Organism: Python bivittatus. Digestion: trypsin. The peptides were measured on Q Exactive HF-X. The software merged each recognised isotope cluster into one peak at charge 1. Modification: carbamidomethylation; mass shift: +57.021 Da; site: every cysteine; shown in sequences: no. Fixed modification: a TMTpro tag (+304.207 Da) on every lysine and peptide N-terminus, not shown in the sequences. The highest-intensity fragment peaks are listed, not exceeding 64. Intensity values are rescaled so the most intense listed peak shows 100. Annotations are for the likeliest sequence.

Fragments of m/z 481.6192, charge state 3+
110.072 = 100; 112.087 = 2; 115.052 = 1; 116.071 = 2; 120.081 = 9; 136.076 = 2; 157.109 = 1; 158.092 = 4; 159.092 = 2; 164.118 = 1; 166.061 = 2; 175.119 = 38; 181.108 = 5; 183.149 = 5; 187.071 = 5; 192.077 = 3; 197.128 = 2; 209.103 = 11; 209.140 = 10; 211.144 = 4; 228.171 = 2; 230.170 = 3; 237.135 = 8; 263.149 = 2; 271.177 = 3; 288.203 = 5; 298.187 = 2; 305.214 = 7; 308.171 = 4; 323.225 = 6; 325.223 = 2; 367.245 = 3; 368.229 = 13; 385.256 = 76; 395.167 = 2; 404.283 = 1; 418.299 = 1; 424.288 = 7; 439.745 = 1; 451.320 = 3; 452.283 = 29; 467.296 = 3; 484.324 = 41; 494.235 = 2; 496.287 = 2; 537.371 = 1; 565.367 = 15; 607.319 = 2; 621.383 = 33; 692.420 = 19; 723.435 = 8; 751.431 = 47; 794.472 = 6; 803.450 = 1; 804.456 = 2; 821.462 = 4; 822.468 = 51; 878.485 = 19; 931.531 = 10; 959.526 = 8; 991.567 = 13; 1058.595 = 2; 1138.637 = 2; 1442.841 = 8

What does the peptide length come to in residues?
10 residues in total.

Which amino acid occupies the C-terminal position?
Arginine, R.

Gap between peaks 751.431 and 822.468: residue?
A difference of 71.037 is observed; it matches alanine (A), residue mass 71.037.

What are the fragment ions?
175.119 y1 +R | 288.203 y2 +L | 385.256 y3 +P | 484.324 y4 +V | 621.383 y5 +H | 692.420 y6 +A | 821.462 y7 +E | 878.485 y8 +G | 439.745 y8++ | 991.567 y9 +L | 496.287 y9++ | 452.283 b1 +F | 565.367 b2 +L | 751.431 b4 +GE | 822.468 b5 +A | 959.526 b6 +H | 1058.595 b7 +V | 157.109 y1-H2O | 158.092 y1-NH3 | 271.177 y2-NH3 | 367.245 y3-H2O | 368.229 y3-NH3 | 467.296 y4-NH3 | 803.450 y7-H2O | 804.456 b5-H2O | 424.288 a1 | 537.371 a2 | 723.435 a4 | 794.472 a5 | 931.531 a6 | 1442.841 p | 181.108 int AH-CO | 183.149 int PL-CO | 187.071 int GE | 197.128 int VP | 209.103 int AH | 209.140 int HV-CO | 211.144 int PL | 237.135 int HV | 308.171 int AHV | 395.167 int GEAH | 110.072 imm(H) | 112.087 imm(R-NH3) | 120.081 imm(F) | 305.214 intact tag

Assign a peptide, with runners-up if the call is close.
FLGEAHVPLR
Match confidence: very strong

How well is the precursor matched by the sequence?
The m/z calculates to 481.6195, so the error is -0.6 ppm.